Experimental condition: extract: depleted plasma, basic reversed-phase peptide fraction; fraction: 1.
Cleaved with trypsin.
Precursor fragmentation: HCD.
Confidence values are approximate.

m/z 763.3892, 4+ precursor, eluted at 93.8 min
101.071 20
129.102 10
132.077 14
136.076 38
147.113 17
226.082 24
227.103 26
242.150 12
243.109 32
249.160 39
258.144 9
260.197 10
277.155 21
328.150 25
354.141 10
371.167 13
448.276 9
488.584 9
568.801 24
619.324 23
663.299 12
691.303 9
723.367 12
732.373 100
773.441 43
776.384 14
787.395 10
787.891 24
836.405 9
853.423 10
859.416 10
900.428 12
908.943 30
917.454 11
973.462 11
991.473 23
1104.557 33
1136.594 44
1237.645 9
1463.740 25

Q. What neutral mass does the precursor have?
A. A neutral mass of 3049.528 Da follows from (m/z − 1.00728) × 4.

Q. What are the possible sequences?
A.
#1 YLEEQLTNLIQNQPETPEHPEVTSLK, 0.99

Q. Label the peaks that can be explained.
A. immonium Q = 101.071; y1-H2O = 129.102; immonium Y = 136.076; y1 = 147.113; internal-PE = 227.103; internal-QL = 242.150; internal-QN = 243.109; a2 = 249.160; y2 = 260.197; b2 = 277.155; internal-PET = 328.150; internal-QNQ = 371.167; y4 = 448.276; y13^3+ = 488.584; y10^2+ = 568.801; y11^2+ = 619.324; b5 = 663.299; internal-PETPEH = 691.303; y13-H2O^2+ = 723.367; y13^2+ = 732.373; y7 = 773.441; b6 = 776.384; y14-H2O^2+ = 787.395; y14-NH3^2+ = 787.891; y15^2+ = 853.423; b7-H2O = 859.416; y16-NH3^2+ = 908.943; y16^2+ = 917.454; b8-H2O = 973.462; b8 = 991.473; b9 = 1104.557; y10 = 1136.594; y11 = 1237.645; y13 = 1463.740

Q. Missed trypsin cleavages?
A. The peptide contains none.

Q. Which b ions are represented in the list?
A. b2, b5, b6, b8 and b9.